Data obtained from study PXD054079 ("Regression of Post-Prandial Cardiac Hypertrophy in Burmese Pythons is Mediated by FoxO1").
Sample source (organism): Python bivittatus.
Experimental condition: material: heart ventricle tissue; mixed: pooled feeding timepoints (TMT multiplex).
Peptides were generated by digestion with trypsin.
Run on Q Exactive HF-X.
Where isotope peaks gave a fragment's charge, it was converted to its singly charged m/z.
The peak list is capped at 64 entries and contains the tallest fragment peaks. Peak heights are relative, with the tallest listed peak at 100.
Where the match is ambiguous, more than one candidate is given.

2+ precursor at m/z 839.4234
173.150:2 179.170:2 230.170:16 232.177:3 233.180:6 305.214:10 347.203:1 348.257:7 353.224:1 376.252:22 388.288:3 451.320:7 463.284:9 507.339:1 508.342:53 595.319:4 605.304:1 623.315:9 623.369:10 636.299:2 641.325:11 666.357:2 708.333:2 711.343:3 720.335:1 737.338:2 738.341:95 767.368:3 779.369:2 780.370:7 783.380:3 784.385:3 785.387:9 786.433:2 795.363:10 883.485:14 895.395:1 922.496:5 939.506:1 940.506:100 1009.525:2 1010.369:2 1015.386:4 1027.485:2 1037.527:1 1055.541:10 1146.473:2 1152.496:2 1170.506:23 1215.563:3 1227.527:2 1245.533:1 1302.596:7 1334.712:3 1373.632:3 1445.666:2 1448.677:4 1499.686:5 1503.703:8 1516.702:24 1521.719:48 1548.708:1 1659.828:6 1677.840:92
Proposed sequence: [+304.2071]-ASC[+57.0215]N[+0.9840]GPYDGK[+304.2071], confident, 99%
PTMs: a TMTpro tag on the N-terminus, carbamidomethylation on C3, deamidation on N4 and a TMTpro tag on K10
Precursor error: -0.2 ppm
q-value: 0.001
Protein: Glyoxalase domain-containing protein 4 (GLOD4, A0A9F2WKH8)
Neutral mass: 1676.832 Da
Order not fixed by the main ion series: none
Matched peaks: 451.320: y1 +K[+304.2071]; 508.342: y2 +G; 623.369: y3 +D; 786.433: y4 +Y; 883.485: y5 +P; 940.506: y6 +G; 1055.541: y7 +N[+0.9840]; 1215.563: y8 +C[+57.0215]; 1302.596: y9 +S; 376.252: b1 +[+304.2071]-A; 463.284: b2 +S; 623.315: b3 +C[+57.0215]; 738.341: b4 +N[+0.9840]; 795.363: b5 +G; 1170.506: b8 +PYD; 1227.527: b9 +G; 922.496: y6-H2O; 1037.527: y7-H2O; 605.304: b3-H2O; 720.335: b4-H2O; 1152.496: b8-H2O; 348.257: a1; 595.319: a3; 767.368: a5; 1677.840: precursor; 305.214: tag ion